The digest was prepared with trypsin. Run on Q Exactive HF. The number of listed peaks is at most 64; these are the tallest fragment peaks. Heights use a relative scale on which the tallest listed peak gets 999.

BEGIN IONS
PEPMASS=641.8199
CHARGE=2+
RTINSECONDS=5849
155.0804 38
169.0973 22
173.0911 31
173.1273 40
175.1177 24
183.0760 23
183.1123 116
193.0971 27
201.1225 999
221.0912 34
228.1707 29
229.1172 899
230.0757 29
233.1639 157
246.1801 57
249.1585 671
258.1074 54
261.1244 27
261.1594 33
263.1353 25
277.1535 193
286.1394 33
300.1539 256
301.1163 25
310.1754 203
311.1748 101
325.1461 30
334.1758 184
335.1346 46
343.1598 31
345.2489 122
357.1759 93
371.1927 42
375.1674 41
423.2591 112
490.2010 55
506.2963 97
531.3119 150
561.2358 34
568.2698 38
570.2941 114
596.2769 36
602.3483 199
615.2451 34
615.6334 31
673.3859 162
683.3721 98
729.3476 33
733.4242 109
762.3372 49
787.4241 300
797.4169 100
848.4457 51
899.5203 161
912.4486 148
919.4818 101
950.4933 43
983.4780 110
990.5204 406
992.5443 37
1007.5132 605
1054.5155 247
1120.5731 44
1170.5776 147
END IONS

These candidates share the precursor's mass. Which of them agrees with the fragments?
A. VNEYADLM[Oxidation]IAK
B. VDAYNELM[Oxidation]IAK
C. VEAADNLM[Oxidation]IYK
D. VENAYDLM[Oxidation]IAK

The peptide is VEAADNLM[Oxidation]IYK (C). Matched fragment ions of the b and y series: 1 for A, 1 for B, 11 for C and 3 for D.

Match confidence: high
Peak annotations: 310.1754: y2 | 423.2591: y3 | 570.2941: y4 | 683.3721: y5 | 797.4169: y6 | 912.4486: y7 | 983.4780: y8 | 1054.5155: y9 | 229.1172: b2 | 300.1539: b3 | 371.1927: b4 | 506.2963: y4-CH4SO | 733.4242: y6-CH4SO | 848.4457: y7-CH4SO | 919.4818: y8-CH4SO | 990.5204: y9-CH4SO | 201.1225: a2 | 258.1074: AAD internal | 343.1598: DNL internal | 375.1674: NLM[Oxidation] internal